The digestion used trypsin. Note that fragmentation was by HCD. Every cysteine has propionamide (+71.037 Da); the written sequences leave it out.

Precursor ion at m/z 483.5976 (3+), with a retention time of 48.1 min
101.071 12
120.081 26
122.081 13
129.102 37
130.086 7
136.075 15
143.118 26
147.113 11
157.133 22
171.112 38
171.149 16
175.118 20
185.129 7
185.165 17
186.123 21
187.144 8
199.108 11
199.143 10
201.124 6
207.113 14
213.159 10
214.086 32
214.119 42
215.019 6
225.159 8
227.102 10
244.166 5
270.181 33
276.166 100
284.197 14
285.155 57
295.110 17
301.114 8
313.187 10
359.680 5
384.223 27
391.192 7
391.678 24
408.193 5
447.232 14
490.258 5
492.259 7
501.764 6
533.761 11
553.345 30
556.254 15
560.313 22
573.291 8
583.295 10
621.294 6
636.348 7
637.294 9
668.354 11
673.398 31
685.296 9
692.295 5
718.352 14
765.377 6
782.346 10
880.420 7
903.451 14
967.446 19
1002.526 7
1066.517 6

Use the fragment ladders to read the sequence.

Precursor neutral mass is 1447.771 Da (m/z 483.5976, charge state 3+).

y series, reading in from the C-terminus, initial value water plus a proton (19.018):
y1 175.118: +156.100 = R
y2 276.166: +101.048 = T
y3 391.192: +115.026 = D
y4 490.258: +99.066 = V
y5 637.294: +147.036 = M(+15.99)
y7 880.420: +243.126 = tentatively D + K, or R + S, order unknown
y8 967.446: +87.026 = S
y9 1066.517: +99.071 = V
Delta (MH+ - last y): 382.26 = an unassigned stretch

b series, read from the N-terminus, beginning at a proton (1.007):
b2 171.112: +170.105 = tentatively A + V, or G + L/I, order unknown
b3 284.197: +113.085 = L/I

The complement of y 1066.517 lies 99.07 from b 284.197: V

So far the sequence reads [170.105]LVVS[243.126]M[+15.9949]VDTR, with masses in place of the unread parts. Each L may be isoleucine.

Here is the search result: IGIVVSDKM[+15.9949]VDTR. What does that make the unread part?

170.105 Da is IG, whose residues add up to 170.106.
243.126 Da is DK, whose residues add up to 243.122.
The peptide's calculated mass is 1447.770 Da.

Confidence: 0.99
Peaks accounted for: 143.118 -> a2 | 171.112 -> b2 | 175.118 -> y1 | 270.181 -> internal GIV | 276.166 -> y2 | 284.197 -> b3 | 391.192 -> y3 | 490.258 -> y4 | 501.764 -> y9-64^2 | 533.761 -> y9^2 | 583.295 -> y10^2 | 636.348 -> y12-64^2 | 637.294 -> y5 | 668.354 -> y12^2 | 880.420 -> y7 | 903.451 -> y8-64 | 967.446 -> y8 | 1066.517 -> y9